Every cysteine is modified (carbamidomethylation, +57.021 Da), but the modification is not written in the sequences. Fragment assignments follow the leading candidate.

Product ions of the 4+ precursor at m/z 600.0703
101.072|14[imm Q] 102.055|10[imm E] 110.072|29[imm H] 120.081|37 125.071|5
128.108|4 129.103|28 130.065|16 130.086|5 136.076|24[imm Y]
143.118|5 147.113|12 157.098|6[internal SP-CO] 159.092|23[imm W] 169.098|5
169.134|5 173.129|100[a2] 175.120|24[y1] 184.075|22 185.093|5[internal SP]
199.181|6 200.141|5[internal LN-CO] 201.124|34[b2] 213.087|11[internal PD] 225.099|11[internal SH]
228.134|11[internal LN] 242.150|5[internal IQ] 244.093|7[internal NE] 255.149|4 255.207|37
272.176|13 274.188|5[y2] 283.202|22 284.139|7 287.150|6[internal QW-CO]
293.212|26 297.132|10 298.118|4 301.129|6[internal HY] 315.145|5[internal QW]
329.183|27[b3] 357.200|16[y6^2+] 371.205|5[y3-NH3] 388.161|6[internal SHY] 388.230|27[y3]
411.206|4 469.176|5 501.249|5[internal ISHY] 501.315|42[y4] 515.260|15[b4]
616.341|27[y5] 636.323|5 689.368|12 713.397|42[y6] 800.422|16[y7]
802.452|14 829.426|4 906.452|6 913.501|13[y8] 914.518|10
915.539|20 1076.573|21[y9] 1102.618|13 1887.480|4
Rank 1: SIQWILNEISHYLSPDINVR
Posterior probability: 99%
Mods: none
Chemical formula: C109H169N29O32
Theoretical neutral mass: 2396.2488 Da
Protein: glycerol-3-phosphate dehydrogenase (NCU05454, F5HHQ6)
Residues: 384-403
Taxon: Neurospora crassa
Precursor neutral mass: 2396.252 Da

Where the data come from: The sample was prepared from Neurospora crassa. The sample: strain: FGSC 2489; genotype: wild type; medium: Vogel's salts, pre-grown on 2% sucrose; treatment: cellobiose; dose: 0.5%; time: 2 minute. Protease for the digest: trypsin. Recorded on Q Exactive.